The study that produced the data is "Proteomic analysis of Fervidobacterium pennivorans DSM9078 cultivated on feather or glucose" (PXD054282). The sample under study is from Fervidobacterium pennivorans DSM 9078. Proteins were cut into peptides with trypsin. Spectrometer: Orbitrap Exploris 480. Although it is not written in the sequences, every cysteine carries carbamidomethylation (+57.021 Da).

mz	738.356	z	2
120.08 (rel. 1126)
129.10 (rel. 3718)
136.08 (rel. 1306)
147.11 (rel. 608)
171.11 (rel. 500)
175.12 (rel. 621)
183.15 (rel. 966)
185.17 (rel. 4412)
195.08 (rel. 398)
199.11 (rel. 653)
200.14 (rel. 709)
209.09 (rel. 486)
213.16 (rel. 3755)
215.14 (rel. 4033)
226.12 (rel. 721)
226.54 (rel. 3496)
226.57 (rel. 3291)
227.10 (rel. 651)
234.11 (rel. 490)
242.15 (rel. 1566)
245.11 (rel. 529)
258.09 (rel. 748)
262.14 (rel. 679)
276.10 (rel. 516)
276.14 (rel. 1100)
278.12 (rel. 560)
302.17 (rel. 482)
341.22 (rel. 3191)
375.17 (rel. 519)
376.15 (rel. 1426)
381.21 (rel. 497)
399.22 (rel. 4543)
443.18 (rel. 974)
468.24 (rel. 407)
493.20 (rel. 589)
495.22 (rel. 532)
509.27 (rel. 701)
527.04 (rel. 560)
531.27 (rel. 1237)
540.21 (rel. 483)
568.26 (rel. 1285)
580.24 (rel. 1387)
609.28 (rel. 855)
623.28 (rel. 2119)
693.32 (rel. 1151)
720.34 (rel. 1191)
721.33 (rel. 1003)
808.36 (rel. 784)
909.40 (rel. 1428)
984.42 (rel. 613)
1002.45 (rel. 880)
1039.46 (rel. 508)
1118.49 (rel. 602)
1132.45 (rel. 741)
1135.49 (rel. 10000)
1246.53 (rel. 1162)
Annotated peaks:
1135.49	y10
185.17	a2
213.16	b2
341.22	b3
623.28	y11-H2O++
242.15	int LQ
909.40	y8
580.24	y5
568.26	y10++
1246.53	y11-NH3
693.32	y6
443.18	int PETD
808.36	y7
226.12	int QP
200.14	int AK
262.14	y2
199.11	int PE-CO
227.10	int PE
493.20	y4
245.11	y2-NH3
209.09	int PE-H2O
Peptide matches:
#1 VLQPETDLSCAKD | 99%
Modifications: only the fixed ones; Calculated mass: 1474.6974 Da; Explained intensity: 48%; Cleavages seen: 8 of 12; Protein: Ferredoxin (Ferpe_0002, H9U9H2); Location: 34-46; Organism: Fervidobacterium pennivorans; Measured neutral mass: 1474.697 Da; Cleavage: one end was not made by the enzyme; Stretches of unproven order: V1-L2, P4-E5, C10-A11, K12-D13